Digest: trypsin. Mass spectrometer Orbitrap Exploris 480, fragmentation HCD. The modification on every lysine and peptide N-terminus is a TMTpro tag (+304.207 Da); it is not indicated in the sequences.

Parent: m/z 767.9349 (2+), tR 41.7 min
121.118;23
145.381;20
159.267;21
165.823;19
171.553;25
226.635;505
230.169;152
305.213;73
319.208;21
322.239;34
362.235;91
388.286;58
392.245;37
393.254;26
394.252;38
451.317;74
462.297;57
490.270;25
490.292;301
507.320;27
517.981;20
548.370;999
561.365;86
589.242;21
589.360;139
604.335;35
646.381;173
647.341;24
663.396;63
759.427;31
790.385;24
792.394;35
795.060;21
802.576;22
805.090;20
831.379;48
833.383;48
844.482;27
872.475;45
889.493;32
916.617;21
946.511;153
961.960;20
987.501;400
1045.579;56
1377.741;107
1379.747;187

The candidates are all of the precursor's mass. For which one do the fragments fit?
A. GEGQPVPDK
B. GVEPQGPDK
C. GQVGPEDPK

Pick C, GQVGPEDPK.

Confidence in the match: 0.99
Assigned peaks: y1 451.317; y2 548.370; y3 663.396; y5 889.493; y6 946.511; y7 1045.579; b1 362.235; b2 490.292; b3 589.360; b4 646.381; b6 872.475; b7 987.501; a2 462.297; a3 561.365; a6 844.482; precursor-NH3^2 759.427; whole tag 305.213